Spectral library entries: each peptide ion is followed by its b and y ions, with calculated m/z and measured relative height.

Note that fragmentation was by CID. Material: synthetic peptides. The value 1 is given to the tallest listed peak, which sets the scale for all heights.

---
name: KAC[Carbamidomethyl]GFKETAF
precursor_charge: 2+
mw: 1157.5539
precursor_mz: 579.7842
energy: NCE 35
masses: [166.09, 200.14, 237.12, 298.16, 338.17, 346.68, 360.17, 400.20, 411.20, 417.19, 461.73, 467.21, 480.22, 497.24, 564.26, 595.31, 692.35, 742.38, 799.40, 821.40, 922.45, 959.43, 993.48, 1030.47]
heights: [0.06, 0.07, 0.10, 0.01, 0.07, 0.03, 0.18, 0.02, 0.16, 0.08, 0.24, 0.05, 0.06, 1.00, 0.69, 0.14, 0.31, 0.06, 0.21, 0.23, 0.18, 0.33, 0.12, 0.47]
ion: ["y1", "b2", "y2", "y5 2+", "y3", "b6 2+", "b3", "y7 2+", "b7 2+", "b4", "b8 2+", "y4", "y8 2+", "b9 2+", "b5", "y5", "b6", "y6", "y7", "b7", "b8", "y8", "b9", "y9"]

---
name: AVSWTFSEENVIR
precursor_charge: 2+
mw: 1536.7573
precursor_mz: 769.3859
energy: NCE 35
masses: [258.14, 288.20, 380.20, 387.27, 423.72, 444.22, 497.25, 501.31, 545.27, 547.78, 630.36, 640.82, 684.33, 692.34, 733.87, 759.40, 779.37, 846.43, 908.41, 993.50, 1037.46, 1094.55, 1151.50, 1250.57, 1280.63, 1363.65, 1367.66]
heights: [0.03, 0.26, 0.01, 0.10, 0.01, 0.05, 0.01, 0.30, 0.15, 0.02, 0.36, 0.27, 0.65, 0.21, 0.03, 0.30, 0.01, 1.00, 0.06, 1.00, 0.10, 0.95, 0.07, 0.28, 0.11, 0.22, 0.18]
ion: ["b3", "y2", "y6 2+", "y3", "y7 2+", "b4", "y8 2+", "y4", "b5", "y9 2+", "y5", "y10 2+", "y11 2+", "b6", "y12 2+", "y6", "b7", "y7", "b8", "y8", "b9", "y9", "b10", "b11", "y10", "b12", "y11"]

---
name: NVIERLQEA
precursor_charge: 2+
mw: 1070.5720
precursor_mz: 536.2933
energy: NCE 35
masses: [214.12, 219.10, 327.20, 347.16, 363.22, 373.20, 427.25, 429.74, 456.25, 460.24, 479.27, 491.77, 612.35, 616.34, 725.43, 745.38, 853.49, 858.47, 957.54, 982.53]
heights: [0.33, 0.09, 0.19, 0.08, 0.01, 0.01, 0.06, 0.09, 0.06, 0.04, 0.03, 0.95, 0.07, 0.08, 0.16, 0.33, 0.43, 1.00, 0.02, 0.01]
ion: ["b2", "y2", "b3", "y3", "b6 2+", "y6 2+", "b7 2+", "y7 2+", "b4", "y4", "y8 2+", "b8 2+", "b5", "y5", "b6", "y6", "b7", "y7", "y8", "b8"]

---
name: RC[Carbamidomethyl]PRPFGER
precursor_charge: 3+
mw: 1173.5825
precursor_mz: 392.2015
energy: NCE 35
masses: [159.07, 175.12, 181.10, 285.65, 303.16, 304.16, 317.14, 334.18, 361.18, 407.71, 414.19, 429.73, 436.22, 500.74, 508.25, 509.75, 570.29, 605.30, 858.46, 871.44]
heights: [0.01, 0.35, 0.01, 0.27, 0.09, 0.06, 0.14, 0.02, 0.13, 0.03, 0.03, 0.14, 0.14, 1.00, 0.06, 0.22, 0.02, 0.25, 0.01, 0.01]
ion: ["b2 2+", "y1", "y3 2+", "b4 2+", "y5 2+", "y2", "b2", "b5 2+", "y3", "b6 2+", "b3", "y7 2+", "b7 2+", "b8 2+", "y4", "y8 2+", "b4", "y5", "y7", "b7"]

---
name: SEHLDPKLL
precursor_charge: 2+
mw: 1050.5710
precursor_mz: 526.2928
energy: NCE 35
masses: [217.08, 234.12, 245.19, 293.18, 340.16, 354.14, 373.28, 404.20, 418.26, 460.75, 467.22, 470.33, 482.78, 582.25, 585.36, 679.30, 698.44, 807.40, 835.50, 920.48, 964.55]
heights: [0.01, 0.01, 0.07, 0.01, 0.01, 0.07, 0.01, 0.04, 0.32, 0.34, 0.07, 0.88, 0.01, 1.00, 0.05, 0.01, 0.05, 0.14, 0.02, 0.01, 0.01]
ion: ["b2", "b4 2+", "y2", "y5 2+", "b6 2+", "b3", "y3", "b7 2+", "y7 2+", "b8 2+", "b4", "y4", "y8 2+", "b5", "y5", "b6", "y6", "b7", "y7", "b8", "y8"]

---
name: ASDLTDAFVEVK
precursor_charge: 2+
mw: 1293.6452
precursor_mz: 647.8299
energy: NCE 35
masses: [246.18, 274.10, 346.70, 375.22, 387.19, 404.22, 454.74, 474.29, 488.24, 511.28, 603.26, 612.31, 621.36, 674.30, 692.40, 807.42, 821.37, 908.47, 920.44, 1021.56, 1049.48, 1136.58, 1148.55, 1223.62]
heights: [0.10, 0.18, 0.01, 0.25, 0.18, 0.01, 0.01, 0.25, 0.17, 0.01, 0.15, 0.05, 0.29, 0.12, 0.22, 0.64, 0.15, 1.00, 0.26, 0.15, 0.12, 0.15, 0.16, 0.01]
ion: ["y2", "b3", "y6 2+", "y3", "b4", "y7 2+", "y8 2+", "y4", "b5", "y9 2+", "b6", "y11 2+", "y5", "b7", "y6", "y7", "b8", "y8", "b9", "y9", "b10", "y10", "b11", "y11"]

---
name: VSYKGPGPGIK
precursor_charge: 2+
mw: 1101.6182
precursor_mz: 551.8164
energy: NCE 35
masses: [187.11, 236.15, 260.20, 268.15, 317.22, 345.18, 350.17, 377.23, 414.27, 422.22, 458.77, 471.29, 478.27, 502.28, 535.29, 568.35, 625.37, 632.34, 689.36, 753.46, 786.41, 843.44, 916.53, 956.52, 1003.56]
heights: [0.02, 0.01, 0.01, 0.01, 0.02, 0.01, 0.02, 0.07, 0.05, 0.03, 0.70, 0.11, 0.11, 0.67, 0.10, 0.18, 1.00, 0.01, 0.03, 0.27, 0.01, 0.04, 0.19, 0.14, 0.03]
ion: ["b2", "y5 2+", "y2", "b5 2+", "y3", "b7 2+", "b3", "y8 2+", "y4", "b9 2+", "y9 2+", "y5", "b4", "y10 2+", "b5", "y6", "y7", "b6", "b7", "y8", "b8", "b9", "y9", "b10", "y10"]

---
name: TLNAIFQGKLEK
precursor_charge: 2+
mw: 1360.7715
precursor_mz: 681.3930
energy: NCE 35
masses: [215.14, 276.16, 329.18, 351.71, 389.24, 400.22, 425.25, 481.79, 513.30, 517.31, 517.33, 574.33, 574.36, 608.34, 630.87, 660.37, 702.41, 788.43, 845.45, 849.48, 962.57, 973.55, 1033.60, 1086.63, 1147.65, 1215.67, 1260.73]
heights: [0.03, 0.04, 0.07, 0.01, 0.10, 0.17, 0.03, 0.04, 0.07, 0.05, 0.05, 1.00, 1.00, 0.04, 0.06, 0.05, 0.12, 0.04, 0.02, 0.84, 0.31, 0.06, 0.16, 0.07, 0.20, 0.18, 0.01]
ion: ["b2", "y2", "b3", "y6 2+", "y3", "b4", "y7 2+", "y8 2+", "b5", "y9 2+", "y4", "y10 2+", "y5", "b11 2+", "y11 2+", "b6", "y6", "b7", "b8", "y7", "y8", "b9", "y9", "b10", "y10", "b11", "y11"]

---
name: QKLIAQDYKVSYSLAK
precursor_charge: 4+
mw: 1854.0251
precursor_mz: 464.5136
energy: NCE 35
masses: [129.08, 147.11, 166.12, 209.64, 218.15, 242.17, 257.16, 277.69, 291.17, 299.18, 331.23, 341.72, 353.53, 363.54, 370.24, 391.88, 396.56, 399.23, 418.27, 425.57, 434.56, 448.27, 458.24, 483.33, 495.94, 529.80, 533.63, 544.81, 554.37, 570.31, 576.33, 581.33, 587.31, 594.34, 637.86, 651.34, 668.36, 682.42, 686.86, 719.39, 743.40, 762.91, 767.43, 797.45, 799.94, 819.45, 895.52, 960.51, 1058.59, 1173.61]
heights: [0.01, 0.03, 0.01, 0.02, 0.04, 0.01, 0.01, 0.05, 0.03, 0.01, 0.07, 0.07, 0.13, 0.01, 0.03, 0.05, 0.05, 0.13, 0.24, 0.04, 0.22, 0.14, 0.08, 0.04, 0.02, 1.00, 0.04, 0.08, 0.11, 0.04, 0.17, 0.16, 0.89, 0.06, 0.03, 0.40, 0.23, 0.01, 0.18, 0.03, 0.06, 0.03, 0.13, 0.01, 0.05, 0.03, 0.01, 0.01, 0.01, 0.01]
ion: ["b2 2+", "y1", "y3 2+", "y4 2+", "y2", "b4 2+", "b2", "b5 2+", "y5 2+", "y8 3+", "y3", "b6 2+", "y9 3+", "b9 3+", "b3", "y10 3+", "b10 3+", "b7 2+", "y4", "b11 3+", "y11 3+", "y8 2+", "y12 3+", "b4", "y13 3+", "y9 2+", "y14 3+", "b9 2+", "b5", "b15 3+", "y15 3+", "y5", "y10 2+", "b10 2+", "b11 2+", "y11 2+", "y6", "b6", "y12 2+", "b12 2+", "y13 2+", "b13 2+", "y7", "b7", "y14 2+", "b14 2+", "y8", "b8", "y9", "y10"]

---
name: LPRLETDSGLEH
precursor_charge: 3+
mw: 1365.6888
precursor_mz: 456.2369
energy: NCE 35
masses: [143.06, 156.08, 184.13, 199.61, 211.14, 228.12, 240.67, 271.63, 285.12, 305.19, 329.15, 355.71, 367.25, 379.67, 398.20, 413.23, 444.19, 455.22, 480.33, 500.73, 542.26, 578.78, 606.32, 609.37, 627.31, 657.28, 710.42, 758.33, 825.45, 887.37, 912.48, 969.50, 1000.46, 1082.58]
heights: [0.01, 0.11, 0.01, 0.01, 0.01, 0.02, 0.01, 0.12, 0.07, 0.11, 0.03, 0.15, 0.02, 0.06, 0.08, 0.58, 0.44, 0.01, 0.02, 0.01, 0.47, 0.08, 0.04, 0.21, 1.00, 0.18, 0.08, 0.07, 0.07, 0.01, 0.01, 0.01, 0.01, 0.01]
ion: ["y2 2+", "y1", "b3 2+", "y3 2+", "b2", "y4 2+", "b4 2+", "y5 2+", "y2", "b5 2+", "y6 2+", "b6 2+", "b3", "y7 2+", "y3", "b7 2+", "y8 2+", "y4", "b4", "y9 2+", "y5", "y10 2+", "b11 2+", "b5", "y11 2+", "y6", "b6", "y7", "b7", "y8", "b8", "b9", "y9", "b10"]

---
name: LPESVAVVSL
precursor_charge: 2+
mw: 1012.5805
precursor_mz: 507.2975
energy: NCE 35
masses: [211.14, 219.13, 318.20, 340.19, 417.27, 488.31, 587.38, 597.32, 674.41, 696.39, 795.46, 803.45, 882.49, 900.50]
heights: [0.34, 0.42, 0.03, 0.01, 0.02, 0.01, 0.01, 0.01, 0.01, 0.11, 0.70, 1.00, 0.29, 0.32]
ion: ["b2", "y2", "y3", "b3", "y4", "y5", "y6", "b6", "y7", "b7", "b8", "y8", "b9", "y9"]

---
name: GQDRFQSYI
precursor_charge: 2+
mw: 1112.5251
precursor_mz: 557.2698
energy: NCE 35
masses: [186.09, 229.11, 295.17, 301.11, 366.67, 382.20, 407.22, 410.19, 457.22, 464.73, 491.72, 510.26, 528.76, 604.28, 657.32, 732.34, 813.43, 819.37, 928.45, 982.44]
heights: [0.02, 0.01, 0.18, 0.01, 0.01, 0.14, 0.01, 0.04, 0.05, 0.09, 1.00, 0.04, 0.02, 0.06, 0.03, 0.40, 0.04, 0.32, 0.07, 0.21]
ion: ["b2", "b4 2+", "y2", "b3", "b6 2+", "y3", "y6 2+", "b7 2+", "b4", "y7 2+", "b8 2+", "y4", "y8 2+", "b5", "y5", "b6", "y6", "b7", "y7", "b8"]

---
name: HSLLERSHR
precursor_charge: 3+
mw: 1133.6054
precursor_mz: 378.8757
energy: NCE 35
masses: [113.05, 175.12, 200.11, 225.10, 226.14, 278.16, 290.66, 312.18, 338.18, 342.68, 368.71, 399.21, 399.22, 451.27, 455.76, 480.75, 499.28, 555.31, 580.31, 684.35, 736.41, 823.44]
heights: [0.01, 0.25, 0.02, 0.27, 0.09, 0.15, 0.25, 0.04, 0.03, 0.06, 0.21, 0.09, 0.09, 0.04, 0.49, 0.17, 1.00, 0.02, 0.03, 0.01, 0.02, 0.04]
ion: ["b2 2+", "y1", "y3 2+", "b2", "b4 2+", "y4 2+", "b5 2+", "y2", "b3", "y5 2+", "b6 2+", "y3", "y6 2+", "b4", "y7 2+", "b8 2+", "y8 2+", "y4", "b5", "y5", "b6", "b7"]

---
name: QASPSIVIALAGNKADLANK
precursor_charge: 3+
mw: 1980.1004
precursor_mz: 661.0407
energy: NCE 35
masses: [200.10, 261.16, 280.66, 287.14, 316.17, 332.19, 384.19, 437.24, 445.28, 465.75, 471.22, 501.27, 557.81, 560.30, 593.33, 631.34, 649.88, 683.37, 699.41, 711.41, 755.95, 768.92, 796.46, 799.47, 847.99, 860.98, 867.49, 873.48, 918.00, 927.03, 930.50, 980.58, 1001.54, 1051.61, 1108.64, 1114.62, 1185.66, 1222.68, 1298.74]
heights: [0.01, 0.01, 0.01, 0.01, 0.01, 0.01, 0.01, 0.02, 0.12, 0.02, 0.01, 0.03, 0.03, 0.02, 0.10, 0.04, 1.00, 0.01, 0.51, 0.01, 0.13, 0.01, 0.01, 0.12, 0.38, 0.01, 0.01, 0.01, 0.03, 0.04, 0.06, 0.01, 0.03, 0.01, 0.01, 0.01, 0.01, 0.01, 0.01]
ion: ["b2", "y2", "y5 2+", "b3", "y6 2+", "y3", "b4", "y8 2+", "y4", "y9 2+", "b5", "y10 2+", "y11 2+", "y5", "y12 2+", "y6", "y13 2+", "b7", "y14 2+", "b15 2+", "y15 2+", "b16 2+", "b8", "y16 2+", "y17 2+", "b18 2+", "b9", "y8", "b19 2+", "y19 2+", "y9", "b10", "y10", "b11", "b12", "y11", "y12", "b13", "y13"]